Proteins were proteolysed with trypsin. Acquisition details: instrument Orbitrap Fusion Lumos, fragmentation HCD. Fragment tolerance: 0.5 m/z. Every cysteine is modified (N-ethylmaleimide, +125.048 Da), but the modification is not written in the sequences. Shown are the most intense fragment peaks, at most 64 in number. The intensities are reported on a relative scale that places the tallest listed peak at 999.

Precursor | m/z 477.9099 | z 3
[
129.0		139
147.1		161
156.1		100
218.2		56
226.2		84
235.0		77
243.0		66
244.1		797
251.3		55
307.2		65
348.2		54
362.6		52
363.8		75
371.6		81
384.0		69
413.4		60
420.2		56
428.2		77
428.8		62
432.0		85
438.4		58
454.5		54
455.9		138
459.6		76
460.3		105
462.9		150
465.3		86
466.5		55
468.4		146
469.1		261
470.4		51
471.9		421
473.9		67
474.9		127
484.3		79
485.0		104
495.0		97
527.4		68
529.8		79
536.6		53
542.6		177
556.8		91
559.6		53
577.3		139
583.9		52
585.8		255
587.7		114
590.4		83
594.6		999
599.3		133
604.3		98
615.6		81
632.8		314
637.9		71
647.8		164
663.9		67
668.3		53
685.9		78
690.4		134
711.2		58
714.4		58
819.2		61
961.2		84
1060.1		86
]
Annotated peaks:
| m/z | ion |
|---|---|
| 147.1 | y1 |
| 218.2 | y2 |
| 577.3 | y5 |
| 690.4 | y6 |
| 819.2 | y7 |
| 542.6 | y9++ |
| 647.8 | y11++ |
| 235.0 | b2 |
| 348.2 | b3 |
| 485.0 | b4 |
| 307.2 | b5++ |
| 371.6 | b6++ |
| 428.2 | b7++ |
| 129.0 | y1-H2O |
| 465.3 | y8-H2O++ |
| 590.4 | y10-H2O++ |
| 471.9 | parent-H2O+++ |
What it could be: {"HPIHQELEETAK": "firm, 99%"}
Mods: none | Calculated mass: 1430.7154 Da | Precursor mass error: -5.2 ppm | Explained intensity: 26% | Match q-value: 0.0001 | Precursor neutral mass: 1430.708 Da | Stretches of unproven order: E8-T10